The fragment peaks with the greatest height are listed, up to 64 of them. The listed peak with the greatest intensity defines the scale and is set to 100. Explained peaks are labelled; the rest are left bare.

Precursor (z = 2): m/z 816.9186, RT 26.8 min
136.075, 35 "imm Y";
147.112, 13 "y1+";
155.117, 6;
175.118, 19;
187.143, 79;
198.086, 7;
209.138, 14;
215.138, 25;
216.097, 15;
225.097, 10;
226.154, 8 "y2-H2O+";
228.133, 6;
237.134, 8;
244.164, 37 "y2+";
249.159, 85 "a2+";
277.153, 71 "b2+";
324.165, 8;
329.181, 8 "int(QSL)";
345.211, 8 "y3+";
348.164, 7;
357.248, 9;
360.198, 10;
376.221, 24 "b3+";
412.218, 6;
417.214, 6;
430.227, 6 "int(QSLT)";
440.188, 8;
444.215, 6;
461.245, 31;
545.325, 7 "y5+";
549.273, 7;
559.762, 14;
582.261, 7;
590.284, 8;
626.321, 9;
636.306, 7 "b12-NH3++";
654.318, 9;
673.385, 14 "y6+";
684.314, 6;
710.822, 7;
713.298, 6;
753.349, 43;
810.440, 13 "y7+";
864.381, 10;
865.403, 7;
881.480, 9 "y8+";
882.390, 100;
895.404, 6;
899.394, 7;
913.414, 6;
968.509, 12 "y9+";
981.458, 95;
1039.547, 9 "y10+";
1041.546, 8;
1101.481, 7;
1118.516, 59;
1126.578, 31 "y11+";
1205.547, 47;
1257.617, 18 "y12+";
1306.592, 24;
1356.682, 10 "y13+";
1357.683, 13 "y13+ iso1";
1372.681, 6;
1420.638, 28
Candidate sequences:
1) YIVMSASAHQSLTPK	0.99
PTMs: none
Mass error: -7.0 ppm
Matched intensity: 35%
Backbone bonds with an ion: 12 of 14
Protein match: Uncharacterized protein containing a pentein-type domain-like protein (Fjoh_0365, A5FN09)
Position in protein: 258-272
Taxon: Flavobacterium johnsoniae
Order not shown by the fragments: Y1-I2, S11-L12

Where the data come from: The sample material stems from Flavobacterium johnsoniae UW101. Conditions of this sample: strain: UW101; material: soluble fraction; extract: SDS-PAGE gel bands, trypsin digest. Protease for the digest: trypsin. Tandem mass spectra were obtained on Orbitrap Fusion Lumos.